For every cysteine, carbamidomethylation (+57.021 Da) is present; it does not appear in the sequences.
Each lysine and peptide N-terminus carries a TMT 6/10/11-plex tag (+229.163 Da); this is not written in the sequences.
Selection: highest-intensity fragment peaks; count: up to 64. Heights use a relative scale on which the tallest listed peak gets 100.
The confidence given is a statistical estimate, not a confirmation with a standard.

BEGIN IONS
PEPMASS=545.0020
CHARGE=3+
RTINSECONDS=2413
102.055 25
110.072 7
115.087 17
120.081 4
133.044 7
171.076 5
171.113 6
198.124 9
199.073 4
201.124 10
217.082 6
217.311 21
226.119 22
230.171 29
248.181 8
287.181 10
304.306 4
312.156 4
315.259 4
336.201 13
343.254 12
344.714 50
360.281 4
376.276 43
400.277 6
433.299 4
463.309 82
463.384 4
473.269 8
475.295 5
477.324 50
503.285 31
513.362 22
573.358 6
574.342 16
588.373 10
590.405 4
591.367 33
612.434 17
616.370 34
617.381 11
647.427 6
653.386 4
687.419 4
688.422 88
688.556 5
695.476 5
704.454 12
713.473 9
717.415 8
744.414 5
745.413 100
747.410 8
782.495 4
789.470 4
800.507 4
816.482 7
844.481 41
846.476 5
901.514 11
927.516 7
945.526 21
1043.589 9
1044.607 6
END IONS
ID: GILVTSEGGITK (98%)
Calculated mass: 1631.9864 Da; Cleavages seen: 10 of 11; Organism: Rattus norvegicus; Precursor neutral mass: 1631.984 Da; Order taken from the database: G1-I2
Fragment matches:
  102.055 imm. E
  230.171 whole tag
  376.276 y1
  400.277 b2
  477.324 y2
  513.362 b3
  590.405 y3
  612.434 b4
  647.427 y4
  687.419 y5-NH3
  695.476 b5-H2O
  704.454 y5
  713.473 b5
  782.495 b6-H2O
  800.507 b6
  816.482 y6-NH3
  1043.589 b9
Likely interfering peptide: LCIEVTPQSK (3+, m/z 544.99): y2 463.309, b2 503.285, y3 591.367, b3 616.370, y4 688.422, b4 745.413, y5 789.470, b5 844.481, b6 945.526

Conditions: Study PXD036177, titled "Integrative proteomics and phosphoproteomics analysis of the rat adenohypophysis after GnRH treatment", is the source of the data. The sample under study is from Rattus norvegicus. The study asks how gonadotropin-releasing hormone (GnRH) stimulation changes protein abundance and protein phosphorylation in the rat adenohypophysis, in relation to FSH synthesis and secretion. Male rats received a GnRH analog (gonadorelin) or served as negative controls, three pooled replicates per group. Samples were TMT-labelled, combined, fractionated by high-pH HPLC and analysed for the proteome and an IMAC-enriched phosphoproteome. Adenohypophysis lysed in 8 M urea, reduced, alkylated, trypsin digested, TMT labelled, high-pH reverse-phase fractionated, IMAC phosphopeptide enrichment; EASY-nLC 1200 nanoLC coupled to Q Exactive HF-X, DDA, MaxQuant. Sample conditions: material: adenohypophysis; multiplexed conditions: negative control and GnRH (gonadorelin) treated. The digest was prepared with trypsin. MS/MS fragmentation: HCD.